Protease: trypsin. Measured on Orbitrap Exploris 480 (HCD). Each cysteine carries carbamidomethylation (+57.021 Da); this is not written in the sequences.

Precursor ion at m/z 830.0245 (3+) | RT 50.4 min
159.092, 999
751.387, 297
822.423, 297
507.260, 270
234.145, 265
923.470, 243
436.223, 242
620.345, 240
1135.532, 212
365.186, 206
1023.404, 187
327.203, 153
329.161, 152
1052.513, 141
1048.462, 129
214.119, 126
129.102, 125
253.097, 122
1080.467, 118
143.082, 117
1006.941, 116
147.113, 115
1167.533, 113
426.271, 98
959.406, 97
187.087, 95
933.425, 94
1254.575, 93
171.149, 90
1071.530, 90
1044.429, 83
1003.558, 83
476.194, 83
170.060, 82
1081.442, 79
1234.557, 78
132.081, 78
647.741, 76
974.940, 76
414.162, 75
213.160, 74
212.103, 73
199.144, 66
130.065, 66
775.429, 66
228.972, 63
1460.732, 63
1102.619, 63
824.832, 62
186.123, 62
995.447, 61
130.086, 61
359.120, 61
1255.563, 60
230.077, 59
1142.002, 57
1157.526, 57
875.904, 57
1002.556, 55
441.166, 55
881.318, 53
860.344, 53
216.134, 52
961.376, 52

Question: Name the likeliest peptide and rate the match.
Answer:
#1 AAWM[+15.9949]M[+15.9949]DREPNSDETAMLAAMSK	99%

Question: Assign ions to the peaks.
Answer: 129.102 y1-18, 130.086 y1-17, 143.082 b2, 147.113 y1, 159.092 W immonium, 212.103 int(PN), 216.134 y2-18, 234.145 y2, 329.161 b3, 365.186 y3, 414.162 int(PNSD), 436.223 y4, 476.194 b4, 507.260 y5, 620.345 y6, 751.387 y7, 822.423 y8, 860.344 b15-18(2+), 875.904 y16(2+), 923.470 y9, 933.425 y17(2+), 959.406 b8-64, 974.940 y18-64(2+), 1006.941 y18(2+), 1023.404 b8, 1048.462 y19-64(2+), 1052.513 y10, 1080.467 y19(2+), 1167.533 y11, 1254.575 y12

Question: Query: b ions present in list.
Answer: b2, b3, b4 and b8.

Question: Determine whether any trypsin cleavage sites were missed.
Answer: Missed sites: 1, after R7.

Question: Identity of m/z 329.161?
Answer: m/z 329.161: b3, the first 3 residues (AAW), charge 1+.

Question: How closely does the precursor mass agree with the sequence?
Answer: The deviation from the calculated m/z of 830.0252 is -0.9 ppm.